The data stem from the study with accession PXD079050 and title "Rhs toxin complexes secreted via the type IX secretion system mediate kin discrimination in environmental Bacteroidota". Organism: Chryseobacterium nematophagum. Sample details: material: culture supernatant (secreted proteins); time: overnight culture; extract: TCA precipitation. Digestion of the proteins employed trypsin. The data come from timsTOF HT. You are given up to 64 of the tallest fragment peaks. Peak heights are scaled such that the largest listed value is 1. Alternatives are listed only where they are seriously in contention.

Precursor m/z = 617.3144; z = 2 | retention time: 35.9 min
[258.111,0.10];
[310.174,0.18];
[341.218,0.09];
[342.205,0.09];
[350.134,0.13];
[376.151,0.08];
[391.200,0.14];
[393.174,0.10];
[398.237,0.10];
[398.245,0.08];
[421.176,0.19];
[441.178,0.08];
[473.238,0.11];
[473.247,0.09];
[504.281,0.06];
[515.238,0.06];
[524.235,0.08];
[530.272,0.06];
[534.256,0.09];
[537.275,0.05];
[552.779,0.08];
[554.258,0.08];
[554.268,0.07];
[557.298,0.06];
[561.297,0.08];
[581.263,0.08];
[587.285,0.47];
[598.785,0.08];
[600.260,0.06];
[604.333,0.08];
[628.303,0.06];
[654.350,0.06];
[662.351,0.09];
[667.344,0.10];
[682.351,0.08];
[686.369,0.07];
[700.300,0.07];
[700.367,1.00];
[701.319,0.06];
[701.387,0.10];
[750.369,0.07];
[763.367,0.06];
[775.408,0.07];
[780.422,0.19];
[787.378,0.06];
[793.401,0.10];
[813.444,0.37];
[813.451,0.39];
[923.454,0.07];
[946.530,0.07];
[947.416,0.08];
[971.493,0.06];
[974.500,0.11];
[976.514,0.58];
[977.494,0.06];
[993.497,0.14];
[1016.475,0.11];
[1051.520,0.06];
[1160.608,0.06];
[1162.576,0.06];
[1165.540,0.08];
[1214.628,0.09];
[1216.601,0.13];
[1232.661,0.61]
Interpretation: AGEYIINYYK - confident
Modified residues: none | Precursor error: +5.3 ppm | Intensity explained: 46% | Bond coverage: 7 of 9 | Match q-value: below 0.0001 | Neutral mass: 1232.614 Da | Order taken from the database: G2-E3, Y9-K10
Fragment assignments: b3 258.111 | y2 310.174 | IIN internal 341.218 | GEY internal 350.134 | INY internal 391.200 | a4 393.174 | b4 421.176 | NYY internal 441.178 | y3 473.238 | YIIN internal 504.281 | b5 534.256 | INYY internal 554.258 | y4 587.285 | y5 700.367 | y6 813.451 | y7 976.514 | y9 1162.576